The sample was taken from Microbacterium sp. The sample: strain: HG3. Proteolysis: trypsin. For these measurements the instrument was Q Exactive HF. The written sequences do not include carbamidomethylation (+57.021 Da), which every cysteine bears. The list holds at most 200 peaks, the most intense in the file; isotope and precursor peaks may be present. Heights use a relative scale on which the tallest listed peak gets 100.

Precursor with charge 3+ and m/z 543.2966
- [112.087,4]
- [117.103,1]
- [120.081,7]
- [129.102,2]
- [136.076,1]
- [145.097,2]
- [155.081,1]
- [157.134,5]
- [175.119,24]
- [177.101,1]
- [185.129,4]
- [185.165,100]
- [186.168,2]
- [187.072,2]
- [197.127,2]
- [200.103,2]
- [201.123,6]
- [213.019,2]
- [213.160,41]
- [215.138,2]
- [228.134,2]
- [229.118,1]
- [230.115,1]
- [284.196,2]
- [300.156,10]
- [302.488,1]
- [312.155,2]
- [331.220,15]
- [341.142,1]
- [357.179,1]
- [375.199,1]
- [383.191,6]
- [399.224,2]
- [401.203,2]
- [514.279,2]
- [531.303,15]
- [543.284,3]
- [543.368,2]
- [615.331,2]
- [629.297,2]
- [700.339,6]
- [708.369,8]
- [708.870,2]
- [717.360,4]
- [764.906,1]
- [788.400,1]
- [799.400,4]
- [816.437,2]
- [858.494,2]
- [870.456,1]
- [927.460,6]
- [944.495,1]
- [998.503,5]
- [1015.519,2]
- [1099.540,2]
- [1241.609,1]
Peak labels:
112.09	imm. R-NH3
157.13	internal LA-CO
175.12	y1
185.13	internal LA
185.17	a2
186.17	a2+i
187.07	internal AD
197.13	internal LT-H2O
200.10	internal AGA
201.12	internal DL-CO
213.16	b2
215.14	internal LT
228.13	internal GAV
229.12	internal DL
230.12	internal TAG
284.20	b3
300.16	internal LAD
331.22	y2
357.18	internal AVAD
399.22	b4
401.20	internal ADLT
514.28	y4-NH3
531.30	y4
615.33	y12²⁺
629.30	y5-NH3
700.34	y6-NH3
708.37	y14²⁺
708.87	y14²⁺+i
717.36	y6
764.91	y15²⁺
799.40	y7-NH3
816.44	y7
870.46	y8-NH3
927.46	y9-NH3
944.50	y9
998.50	y10-NH3
1015.52	y10
1099.54	y11-NH3
Interpretation: VLADLTAGAVADAERR 0.99
Modified residues: none | Explained intensity: 88% | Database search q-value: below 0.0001 | Residues whose order the peaks leave open: L5-T6, G8-A9, A11-D12, A13-E14